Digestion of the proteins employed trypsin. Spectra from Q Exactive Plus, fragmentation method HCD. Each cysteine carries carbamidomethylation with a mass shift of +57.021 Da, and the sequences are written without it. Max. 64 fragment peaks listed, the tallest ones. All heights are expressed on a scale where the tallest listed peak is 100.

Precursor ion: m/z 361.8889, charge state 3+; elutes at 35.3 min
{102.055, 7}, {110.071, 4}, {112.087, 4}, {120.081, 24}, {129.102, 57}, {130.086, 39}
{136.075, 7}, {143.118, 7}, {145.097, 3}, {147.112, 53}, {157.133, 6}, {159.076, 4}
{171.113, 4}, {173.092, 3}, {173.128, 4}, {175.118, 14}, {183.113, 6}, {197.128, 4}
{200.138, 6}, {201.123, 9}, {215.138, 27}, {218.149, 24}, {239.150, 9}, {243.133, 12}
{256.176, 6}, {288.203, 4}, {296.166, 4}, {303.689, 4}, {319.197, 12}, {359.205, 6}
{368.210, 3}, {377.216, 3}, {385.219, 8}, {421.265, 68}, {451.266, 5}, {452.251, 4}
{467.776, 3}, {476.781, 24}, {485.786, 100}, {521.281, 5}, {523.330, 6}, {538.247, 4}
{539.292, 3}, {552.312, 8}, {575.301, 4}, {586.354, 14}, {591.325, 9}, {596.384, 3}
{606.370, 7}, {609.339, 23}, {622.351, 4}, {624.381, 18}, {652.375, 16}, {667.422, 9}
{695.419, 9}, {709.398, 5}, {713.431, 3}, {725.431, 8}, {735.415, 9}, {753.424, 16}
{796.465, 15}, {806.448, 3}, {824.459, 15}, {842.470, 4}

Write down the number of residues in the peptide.
10 residues.

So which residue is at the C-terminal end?
K, lysine.

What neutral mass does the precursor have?
It comes to 1082.645 Da, via (m/z − 1.00728) × 3.

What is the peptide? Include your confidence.
IEVRPGITAK, 0.99

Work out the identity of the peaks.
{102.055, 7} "Imm-E", {110.071, 4} "?", {112.087, 4} "Imm-R-17", {120.081, 24} "?", {129.102, 57} "y1-18", {130.086, 39} "y1-17"
{136.075, 7} "?", {143.118, 7} "int GI-28", {145.097, 3} "int TA-28", {147.112, 53} "y1", {157.133, 6} "?", {159.076, 4} "?"
{171.113, 4} "int GI", {173.092, 3} "int TA", {173.128, 4} "?", {175.118, 14} "?", {183.113, 6} "?", {197.128, 4} "?"
{200.138, 6} "y2-18", {201.123, 9} "y2-17", {215.138, 27} "a2", {218.149, 24} "y2", {239.150, 9} "?", {243.133, 12} "b2"
{256.176, 6} "int VR", {288.203, 4} "?", {296.166, 4} "?", {303.689, 4} "?", {319.197, 12} "y3", {359.205, 6} "?"
{368.210, 3} "?", {377.216, 3} "?", {385.219, 8} "int EVR", {421.265, 68} "y8^2", {451.266, 5} "?", {452.251, 4} "?"
{467.776, 3} "?", {476.781, 24} "y9-18^2", {485.786, 100} "y9^2", {521.281, 5} "?", {523.330, 6} "?", {538.247, 4} "?"
{539.292, 3} "?", {552.312, 8} "?", {575.301, 4} "?", {586.354, 14} "y6", {591.325, 9} "?", {596.384, 3} "?"
{606.370, 7} "?", {609.339, 23} "?", {622.351, 4} "?", {624.381, 18} "a6", {652.375, 16} "b6", {667.422, 9} "?"
{695.419, 9} "?", {709.398, 5} "?", {713.431, 3} "?", {725.431, 8} "y7-17", {735.415, 9} "?", {753.424, 16} "?"
{796.465, 15} "?", {806.448, 3} "?", {824.459, 15} "?", {842.470, 4} "?"